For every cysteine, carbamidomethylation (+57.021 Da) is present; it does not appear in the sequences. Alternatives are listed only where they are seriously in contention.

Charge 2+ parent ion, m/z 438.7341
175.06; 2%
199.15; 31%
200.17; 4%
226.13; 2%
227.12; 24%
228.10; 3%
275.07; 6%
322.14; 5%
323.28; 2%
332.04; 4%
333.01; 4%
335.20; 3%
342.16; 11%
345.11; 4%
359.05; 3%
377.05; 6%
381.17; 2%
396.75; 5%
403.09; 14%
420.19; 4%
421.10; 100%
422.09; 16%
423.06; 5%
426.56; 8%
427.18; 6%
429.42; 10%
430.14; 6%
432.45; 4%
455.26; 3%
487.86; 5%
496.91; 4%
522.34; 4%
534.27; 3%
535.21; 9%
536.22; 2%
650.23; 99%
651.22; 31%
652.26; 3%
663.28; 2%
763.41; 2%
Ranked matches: {"LIDLSCR": "near certain, 99%"}
Modifications: only the fixed ones
Monoisotopic mass: 875.4535 Da
Mass error: +0.2 ppm
Precursor neutral mass: 875.454 Da
Identified fragments: 650.23 is y5 | 199.15 is a2 | 651.22 is y5 isotope | 227.12 is b2 | 422.09 is y3 | 342.16 is b3 | 429.42 is p-H2O 2+ | 535.21 is y4 | 423.06 is y3 isotope | 335.20 is y2 | 455.26 is b4 | 763.41 is y6 | 536.22 is y4 isotope | 175.06 is y1

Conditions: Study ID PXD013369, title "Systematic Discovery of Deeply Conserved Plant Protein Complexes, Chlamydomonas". Taxon: Chlamydomonas reinhardtii. Conditions of this sample: run type: fraction series; strain: UTEX 2337 (cell wall-less); material: whole cells; extract: nuclear extract (CelLytic PN kit); method: size exclusion fractionation (BioSep-SEC-s4000), Orbitrap Fusion; fraction: 14. The digest was prepared with trypsin. MS2 resolution: low (0.5 m/z tolerance).